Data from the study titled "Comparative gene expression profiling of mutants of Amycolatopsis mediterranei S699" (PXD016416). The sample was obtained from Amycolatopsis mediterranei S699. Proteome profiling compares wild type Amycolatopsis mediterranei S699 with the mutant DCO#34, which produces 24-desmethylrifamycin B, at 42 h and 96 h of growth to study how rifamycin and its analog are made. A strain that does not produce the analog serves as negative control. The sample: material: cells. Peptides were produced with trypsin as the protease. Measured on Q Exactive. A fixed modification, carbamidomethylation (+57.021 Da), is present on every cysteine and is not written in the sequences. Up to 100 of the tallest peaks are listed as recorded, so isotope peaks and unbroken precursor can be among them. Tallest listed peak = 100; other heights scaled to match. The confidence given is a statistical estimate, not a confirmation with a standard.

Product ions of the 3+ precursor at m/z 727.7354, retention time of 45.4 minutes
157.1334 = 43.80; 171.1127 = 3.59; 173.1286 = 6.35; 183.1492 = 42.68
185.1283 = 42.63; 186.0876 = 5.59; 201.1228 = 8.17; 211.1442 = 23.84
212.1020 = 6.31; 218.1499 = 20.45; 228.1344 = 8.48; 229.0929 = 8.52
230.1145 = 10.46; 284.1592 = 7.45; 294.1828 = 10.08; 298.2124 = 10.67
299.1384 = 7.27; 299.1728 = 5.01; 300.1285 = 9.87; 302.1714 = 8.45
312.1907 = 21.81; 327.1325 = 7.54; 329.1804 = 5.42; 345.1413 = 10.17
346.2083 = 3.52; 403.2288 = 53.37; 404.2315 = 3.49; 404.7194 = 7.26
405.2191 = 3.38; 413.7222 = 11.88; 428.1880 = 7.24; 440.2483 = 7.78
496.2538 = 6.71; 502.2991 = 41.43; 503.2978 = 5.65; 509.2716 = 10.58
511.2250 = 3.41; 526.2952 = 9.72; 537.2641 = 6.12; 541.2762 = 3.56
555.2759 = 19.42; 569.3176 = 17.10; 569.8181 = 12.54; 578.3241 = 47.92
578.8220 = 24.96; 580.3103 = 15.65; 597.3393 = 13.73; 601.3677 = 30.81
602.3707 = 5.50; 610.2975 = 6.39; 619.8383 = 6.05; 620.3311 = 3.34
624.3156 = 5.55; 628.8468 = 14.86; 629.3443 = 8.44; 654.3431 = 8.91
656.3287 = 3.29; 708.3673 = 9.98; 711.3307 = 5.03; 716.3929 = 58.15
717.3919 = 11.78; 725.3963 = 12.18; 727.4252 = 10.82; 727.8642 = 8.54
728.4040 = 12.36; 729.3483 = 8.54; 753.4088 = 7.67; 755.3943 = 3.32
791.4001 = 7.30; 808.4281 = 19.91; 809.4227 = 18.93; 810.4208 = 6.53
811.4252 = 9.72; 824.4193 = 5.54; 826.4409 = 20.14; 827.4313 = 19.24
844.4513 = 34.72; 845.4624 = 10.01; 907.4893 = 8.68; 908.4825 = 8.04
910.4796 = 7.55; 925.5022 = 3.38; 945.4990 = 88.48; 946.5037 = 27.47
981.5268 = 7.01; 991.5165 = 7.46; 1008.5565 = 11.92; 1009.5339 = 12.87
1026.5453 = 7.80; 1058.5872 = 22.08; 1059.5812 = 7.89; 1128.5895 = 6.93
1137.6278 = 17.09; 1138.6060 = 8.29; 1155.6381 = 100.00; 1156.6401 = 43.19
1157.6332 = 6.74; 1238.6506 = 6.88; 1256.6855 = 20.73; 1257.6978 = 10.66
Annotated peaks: 157.1334 a2+, 183.1492 PL-CO internal, 185.1283 b2+, 186.0876 NA internal, 201.1228 y2-NH3+, 211.1442 PL internal, 212.1020 QT-H2O internal, 218.1499 y2+, 228.1344 IN internal, 229.0929 NN internal, 230.1145 QT internal, 284.1592 TVT-H2O internal, 294.1828 TPL-H2O internal, 298.2124 b3+, 300.1285 NNA internal, 302.1714 TVT internal, 312.1907 TPL internal, 327.1325 TQD-H2O internal, 329.1804 y3-NH3+, 345.1413 TQD internal, 346.2083 y3+, 403.2288 y4+, 404.2315 y4+ iso1, 413.7222 y8-H2O++, 428.1880 NNAQ internal, 440.2483 PLTQ internal, 502.2991 y5+, 503.2978 y5+ iso1, 509.2716 b5-NH3+, 526.2952 b5+, 555.2759 PLTQD internal, 569.3176 y11-H2O++, 569.8181 y11-H2O++ iso1, 578.3241 y11++, 578.8220 y11++ iso1, 580.3103 b6-NH3+, 597.3393 b6+, 601.3677 y6+, 602.3707 y6+ iso1, 619.8383 y12-H2O++, 620.3311 y12-NH3++, 628.8468 y12++, 629.3443 y12++ iso1, 654.3431 PLTQDV internal, 708.3673 b7-NH3+, 716.3929 y7+, 717.3919 y7+ iso1, 725.3963 b7+, 808.4281 b8-H2O+, 826.4409 b8+, 827.4313 y8-NH3+, 844.4513 y8+, 845.4624 y8+ iso1, 907.4893 b9-H2O+, 925.5022 b9+, 945.4990 y9+, 946.5037 y9+ iso1, 1008.5565 b10-H2O+, 1009.5339 b10-NH3+, 1026.5453 b10+, 1058.5872 y10+, 1059.5812 y10+ iso1, 1137.6278 y11-H2O+, 1138.6060 y11-NH3+, 1155.6381 y11+, 1156.6401 y11+ iso1, 1256.6855 y12+, 1257.6978 y12+ iso1
Call: ALINNAQTVTPLTQDVVGQAK - almost certain
Mods: none
Intensity explained: 85%
Protein match: Metal ABC transporter periplasmic protein (RAM_44635, A0A9R0UDR5)
Protein positions: 248-268
Organism: Amycolatopsis mediterranei
Neutral mass: 2180.184 Da